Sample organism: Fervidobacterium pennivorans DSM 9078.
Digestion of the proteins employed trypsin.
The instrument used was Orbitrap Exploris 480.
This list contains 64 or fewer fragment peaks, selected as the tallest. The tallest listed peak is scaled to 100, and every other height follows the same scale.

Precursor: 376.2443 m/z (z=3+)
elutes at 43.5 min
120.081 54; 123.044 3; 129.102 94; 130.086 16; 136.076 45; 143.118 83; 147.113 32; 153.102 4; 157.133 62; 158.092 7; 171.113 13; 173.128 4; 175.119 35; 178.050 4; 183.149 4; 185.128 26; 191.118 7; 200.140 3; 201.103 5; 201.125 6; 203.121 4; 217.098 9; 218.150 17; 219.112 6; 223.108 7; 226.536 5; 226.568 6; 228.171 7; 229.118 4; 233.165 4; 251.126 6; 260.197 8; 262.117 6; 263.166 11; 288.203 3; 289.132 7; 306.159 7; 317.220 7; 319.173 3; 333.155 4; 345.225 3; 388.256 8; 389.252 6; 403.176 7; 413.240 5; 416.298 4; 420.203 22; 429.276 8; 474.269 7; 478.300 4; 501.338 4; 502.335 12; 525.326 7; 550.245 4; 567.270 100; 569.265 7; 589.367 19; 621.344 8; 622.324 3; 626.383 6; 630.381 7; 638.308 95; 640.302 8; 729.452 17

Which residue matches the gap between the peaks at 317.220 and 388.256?
Taking the difference yields 71.036, in agreement with alanine (A), residue mass 71.037.

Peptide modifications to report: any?
No reportable modification.

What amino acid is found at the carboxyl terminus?
Lysine (K).

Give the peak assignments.
129.102 is y1-H2O | 130.086 is y1-NH3 | 143.118 is a2 | 147.113 is y1 | 153.102 is b2-H2O | 171.113 is b2 | 200.140 is y2-H2O | 201.125 is y2-NH3 | 218.150 is y2 | 317.220 is y3 | 388.256 is y4 | 413.240 is int VEIA | 429.276 is y8++ | 501.338 is y5 | 626.383 is b6 | 630.381 is y6 | 729.452 is y7

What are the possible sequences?
GIVKVEIAVAK
Reliability: confident